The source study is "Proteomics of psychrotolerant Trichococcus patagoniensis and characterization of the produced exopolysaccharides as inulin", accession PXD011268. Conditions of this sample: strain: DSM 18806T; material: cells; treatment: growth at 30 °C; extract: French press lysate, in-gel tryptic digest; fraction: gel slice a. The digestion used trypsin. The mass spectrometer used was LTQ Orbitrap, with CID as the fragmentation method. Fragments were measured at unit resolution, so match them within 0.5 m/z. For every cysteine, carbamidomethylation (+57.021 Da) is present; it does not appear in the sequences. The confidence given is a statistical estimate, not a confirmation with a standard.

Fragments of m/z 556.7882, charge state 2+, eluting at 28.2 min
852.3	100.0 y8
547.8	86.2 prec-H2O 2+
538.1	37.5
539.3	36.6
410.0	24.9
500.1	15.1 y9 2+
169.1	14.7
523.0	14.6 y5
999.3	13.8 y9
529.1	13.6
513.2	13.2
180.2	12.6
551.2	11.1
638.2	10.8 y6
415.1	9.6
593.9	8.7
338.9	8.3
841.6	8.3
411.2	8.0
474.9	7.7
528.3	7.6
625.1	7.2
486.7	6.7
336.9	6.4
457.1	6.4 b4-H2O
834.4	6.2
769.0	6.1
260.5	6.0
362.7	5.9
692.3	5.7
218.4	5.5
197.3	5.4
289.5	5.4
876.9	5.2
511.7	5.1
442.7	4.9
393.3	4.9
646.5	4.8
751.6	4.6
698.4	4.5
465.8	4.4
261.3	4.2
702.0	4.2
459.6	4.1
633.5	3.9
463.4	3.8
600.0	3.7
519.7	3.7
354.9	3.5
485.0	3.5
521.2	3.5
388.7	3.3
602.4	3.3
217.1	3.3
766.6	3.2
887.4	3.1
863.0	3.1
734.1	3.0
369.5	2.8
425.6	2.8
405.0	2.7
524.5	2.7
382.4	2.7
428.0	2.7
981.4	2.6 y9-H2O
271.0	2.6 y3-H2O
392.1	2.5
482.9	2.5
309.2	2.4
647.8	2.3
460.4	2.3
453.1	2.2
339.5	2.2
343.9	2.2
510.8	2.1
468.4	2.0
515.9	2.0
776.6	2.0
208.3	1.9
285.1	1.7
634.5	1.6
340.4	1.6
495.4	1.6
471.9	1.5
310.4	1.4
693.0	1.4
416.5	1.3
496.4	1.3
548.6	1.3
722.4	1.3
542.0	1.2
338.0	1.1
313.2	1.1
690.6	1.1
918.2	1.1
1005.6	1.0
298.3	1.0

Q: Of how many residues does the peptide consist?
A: Its length is 10 residues.

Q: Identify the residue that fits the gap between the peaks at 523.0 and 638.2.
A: The gap amounts to 115.2; the matching residue is aspartate (D) at residue mass 115.0.

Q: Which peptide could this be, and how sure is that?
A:
1) IM(ox)TLDFSAAK, 99%

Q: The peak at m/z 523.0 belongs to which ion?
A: The annotation at m/z 523.0 is y5, which stands for the last 5 residues (FSAAK), charge 1+.